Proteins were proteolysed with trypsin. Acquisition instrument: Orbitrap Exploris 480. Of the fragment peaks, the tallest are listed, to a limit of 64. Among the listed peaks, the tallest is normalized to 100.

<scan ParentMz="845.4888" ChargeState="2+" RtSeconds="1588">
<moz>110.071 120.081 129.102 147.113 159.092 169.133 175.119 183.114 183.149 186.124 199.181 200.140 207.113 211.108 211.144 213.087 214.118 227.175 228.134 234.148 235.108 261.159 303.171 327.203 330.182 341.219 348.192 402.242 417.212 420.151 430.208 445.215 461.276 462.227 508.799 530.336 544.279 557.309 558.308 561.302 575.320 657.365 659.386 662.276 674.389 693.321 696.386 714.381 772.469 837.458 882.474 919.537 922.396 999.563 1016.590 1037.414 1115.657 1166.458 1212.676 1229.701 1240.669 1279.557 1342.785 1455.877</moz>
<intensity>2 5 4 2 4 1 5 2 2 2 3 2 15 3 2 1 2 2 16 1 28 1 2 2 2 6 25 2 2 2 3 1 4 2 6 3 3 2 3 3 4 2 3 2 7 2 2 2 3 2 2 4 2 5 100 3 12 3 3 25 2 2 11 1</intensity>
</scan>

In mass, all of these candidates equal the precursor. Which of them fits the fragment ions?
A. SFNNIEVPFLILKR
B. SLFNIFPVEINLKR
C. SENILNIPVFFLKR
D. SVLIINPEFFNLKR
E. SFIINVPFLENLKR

E, namely SFIINVPFLENLKR. Compare the matched b and y ions: 3 for A, 8 for B, 1 for C, 2 for D and 16 for E.

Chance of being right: 0.99
Fragment ions:
1016.59	y8+
235.11	b2+
1229.70	y10+
348.19	b3+
228.13	internal IN
207.11	a2+
1115.66	y9+
1342.79	y11+
674.39	b6+
341.22	internal IIN
508.80	y8++
120.08	immonium F
999.56	y8-NH3+
175.12	y1+
461.28	b4+
919.54	y7+
575.32	b5+
1212.68	y10-NH3+
199.18	internal II-CO
530.34	y4+
659.39	y5+
772.47	y6+
186.12	internal NV-CO
657.37	b6-NH3+
327.20	internal INV
227.18	internal II
330.18	b3-H2O+
214.12	internal NV
200.14	internal IN-CO
714.38	internal PFLENL
557.31	b5-H2O+
1455.88	y12+
261.16	internal FI